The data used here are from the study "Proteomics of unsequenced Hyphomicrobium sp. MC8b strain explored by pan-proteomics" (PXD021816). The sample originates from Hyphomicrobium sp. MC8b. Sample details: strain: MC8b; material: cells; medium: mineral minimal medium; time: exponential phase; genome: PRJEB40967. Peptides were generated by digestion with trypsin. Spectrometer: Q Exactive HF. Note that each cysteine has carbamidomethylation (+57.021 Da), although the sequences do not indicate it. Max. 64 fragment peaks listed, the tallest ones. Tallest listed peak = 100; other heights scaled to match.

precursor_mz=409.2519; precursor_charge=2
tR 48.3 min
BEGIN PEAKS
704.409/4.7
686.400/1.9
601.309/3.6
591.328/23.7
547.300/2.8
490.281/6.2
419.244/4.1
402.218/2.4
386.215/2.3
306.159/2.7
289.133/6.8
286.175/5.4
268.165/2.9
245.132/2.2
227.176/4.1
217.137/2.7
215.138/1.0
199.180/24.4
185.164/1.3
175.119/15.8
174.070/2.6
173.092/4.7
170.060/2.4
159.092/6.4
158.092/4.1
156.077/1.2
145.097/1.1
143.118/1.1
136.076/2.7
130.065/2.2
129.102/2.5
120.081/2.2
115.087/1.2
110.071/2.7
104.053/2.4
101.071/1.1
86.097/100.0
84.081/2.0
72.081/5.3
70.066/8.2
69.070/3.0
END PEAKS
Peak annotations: y1 at 175.119, y2 at 306.159, y3 at 419.244, y4 at 490.281, y5 at 591.328, y6 at 704.409, b2 at 227.176, y1-NH3 at 158.092, y2-NH3 at 289.133, y3-NH3 at 402.218, y6-H2O at 686.400, a2 at 199.180, int. TA-CO at 145.097, int. TA at 173.092, int. LT at 215.138, int. LM-CO at 217.137, int. LM at 245.132, int. LTA-H2O at 268.165, int. LTA at 286.175, imm(L/I) at 86.097, imm(M) at 104.053
Proposed sequence: ILTALMR
Conf.: 99%
Modified residues: none
Chemical formula: C36H68N10O9S
Calculated monoisotopic mass: 816.4891 Da
Precursor mass error: +0.1 ppm
Bonds covered: 6 of 6
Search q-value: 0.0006
Measured neutral mass: 816.489 Da
Order not shown by the fragments: none